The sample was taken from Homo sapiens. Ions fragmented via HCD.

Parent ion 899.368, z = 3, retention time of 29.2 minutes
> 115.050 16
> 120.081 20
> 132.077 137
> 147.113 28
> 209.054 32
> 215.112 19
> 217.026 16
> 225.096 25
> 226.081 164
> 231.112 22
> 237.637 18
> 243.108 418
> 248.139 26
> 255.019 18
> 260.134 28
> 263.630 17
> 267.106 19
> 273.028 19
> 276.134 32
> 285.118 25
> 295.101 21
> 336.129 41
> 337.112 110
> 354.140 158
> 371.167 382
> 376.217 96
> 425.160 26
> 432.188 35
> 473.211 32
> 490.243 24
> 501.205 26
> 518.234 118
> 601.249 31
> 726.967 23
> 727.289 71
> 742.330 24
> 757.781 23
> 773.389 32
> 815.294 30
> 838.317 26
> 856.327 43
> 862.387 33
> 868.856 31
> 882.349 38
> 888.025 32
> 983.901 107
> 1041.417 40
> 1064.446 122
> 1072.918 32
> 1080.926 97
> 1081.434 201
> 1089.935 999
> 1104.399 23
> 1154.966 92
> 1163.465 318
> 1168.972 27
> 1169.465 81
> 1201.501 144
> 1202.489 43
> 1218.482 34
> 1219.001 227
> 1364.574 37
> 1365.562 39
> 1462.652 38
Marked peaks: 147.113 = y1 | 376.217 = y3 | 862.387 = y7 | 1064.446 = y9 | 1201.501 = y10 | 601.249 = y10²⁺ | 1364.574 = y11 | 868.856 = y14²⁺ | 983.901 = y16²⁺ | 1041.417 = y17²⁺ | 1089.935 = y18²⁺ | 1163.465 = y19²⁺ | 243.108 = b2 | 371.167 = b3 | 518.234 = b4 | 1080.926 = y18-H2O²⁺ | 1081.434 = y18-NH3²⁺ | 1154.966 = y19-NH3²⁺ | 1218.482 = y20-H2O²⁺ | 1219.001 = y20-NH3²⁺ | 225.096 = b2-H2O | 226.081 = b2-NH3 | 354.140 = b3-NH3 | 501.205 = b4-NH3 | 215.112 = a2 | 490.243 = a4 | 248.139 = int. QF-CO | 276.134 = int. QF | 120.081 = immonium F
Assignment: NQQFPDTENEEYHSDEQNDTQK
Confidence: secure, 99%
Modified residues: none | Molecular formula: C110H158N32O48 | Calculated monoisotopic mass: 2695.0906 Da | Intensity explained: 76% | Neutral mass: 2695.082 Da